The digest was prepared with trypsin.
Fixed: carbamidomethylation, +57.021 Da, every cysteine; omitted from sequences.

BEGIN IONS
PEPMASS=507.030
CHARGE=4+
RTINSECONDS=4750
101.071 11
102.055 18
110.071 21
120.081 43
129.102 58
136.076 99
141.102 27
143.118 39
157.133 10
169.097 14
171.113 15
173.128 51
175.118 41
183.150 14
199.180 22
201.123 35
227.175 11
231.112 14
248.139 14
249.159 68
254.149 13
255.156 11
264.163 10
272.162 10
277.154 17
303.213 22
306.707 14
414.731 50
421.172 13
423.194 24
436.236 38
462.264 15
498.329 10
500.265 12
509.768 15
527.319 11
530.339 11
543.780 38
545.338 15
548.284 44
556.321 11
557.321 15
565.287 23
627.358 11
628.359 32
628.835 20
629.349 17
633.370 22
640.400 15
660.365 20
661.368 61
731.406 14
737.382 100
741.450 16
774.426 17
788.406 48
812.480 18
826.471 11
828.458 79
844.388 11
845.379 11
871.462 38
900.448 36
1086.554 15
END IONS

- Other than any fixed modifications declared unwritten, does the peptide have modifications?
  The answer is no.

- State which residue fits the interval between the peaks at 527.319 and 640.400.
  Taking the difference yields 113.081, in agreement with leucine or isoleucine (L/I), residue mass 113.084.

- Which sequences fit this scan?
  1. LKTSPIEGLSGNPADLEKR (99%)

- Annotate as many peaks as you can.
  102.055 (imm E); 175.118 (y1); 255.156 (b5-H2O++); 264.163 (b5++); 303.213 (y2); 414.731 (y7++); 500.265 (y9++); 527.319 (b5); 543.780 (y10++); 545.338 (y4); 628.835 (y12++); 640.400 (b6); 660.365 (y5); 731.406 (y6); 826.471 (b8); 828.458 (y7); 1086.554 (y10)

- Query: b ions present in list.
  b5, b6 and b8.

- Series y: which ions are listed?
  y1, y2, y4, y5, y6, y7, y9, y10 and y12.